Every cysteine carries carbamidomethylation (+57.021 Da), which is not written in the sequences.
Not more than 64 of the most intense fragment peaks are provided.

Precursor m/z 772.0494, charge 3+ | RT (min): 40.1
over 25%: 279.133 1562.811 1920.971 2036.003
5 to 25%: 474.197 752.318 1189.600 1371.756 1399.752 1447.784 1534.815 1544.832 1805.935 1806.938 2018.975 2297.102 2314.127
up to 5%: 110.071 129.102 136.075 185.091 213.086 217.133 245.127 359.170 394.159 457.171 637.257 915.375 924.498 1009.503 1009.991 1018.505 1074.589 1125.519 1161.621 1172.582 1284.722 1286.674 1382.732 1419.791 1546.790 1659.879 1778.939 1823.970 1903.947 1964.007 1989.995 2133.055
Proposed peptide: DGKRVPRDAGHPLYPFNDPY
P(correct): 0.99
Modifications: none
Elemental formula: C105H152N30O30
Precursor mass error: -1.2 ppm
Explained intensity: 86%
Cleavages seen: 10 of 19
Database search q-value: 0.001
Source protein: Aldo-keto reductase family 1 member A1 (AKR1A1, P14550)
Organism: Homo sapiens
Measured neutral mass: 2313.126 Da
Peaks accounted for: immonium H at 110.071, immonium Y at 136.075, DP-CO internal at 185.091, DP internal at 213.086, PF-CO internal at 217.133, PF internal at 245.127, y2 at 279.133, PFN internal at 359.170, y3 at 394.159, PFND internal at 474.197, y5-H2O at 637.257, y6 at 752.318, y7 at 915.375, b8 at 924.498, b18-H2O 2+ at 1009.503, b18-NH3 2+ at 1009.991, b18 2+ at 1018.505, y9 at 1125.519, b11-NH3 at 1172.582, b12 at 1286.674, a13 at 1371.756, b13-NH3 at 1382.732, b13 at 1399.752, a14 at 1534.815, b14 at 1562.811, b15 at 1659.879, a16 at 1778.939, b16 at 1806.938, b17-NH3 at 1903.947, b17 at 1920.971, b18-NH3 at 2018.975, b18 at 2036.003, b19 at 2133.055, p at 2314.127

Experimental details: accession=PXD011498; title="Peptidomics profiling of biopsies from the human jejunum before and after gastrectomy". Taxon: Homo sapiens. The study asks whether the peptide hormone content of the human jejunum changes after total gastrectomy, which could explain the raised plasma GLP-1 and PYY seen after surgery. Jejunal biopsies taken at surgery were compared with endoscopic biopsies from the same site after surgery, using intact-peptide LC-MS/MS. Recorded for this sample: material: jejunum biopsy tissue; extract: peptides, guanidine HCl homogenate, acetonitrile precipitation, HLB solid phase extraction, reduced and alkylated. The peptides were analyzed without enzymatic digestion. Measurements were performed with Q Exactive as the instrument.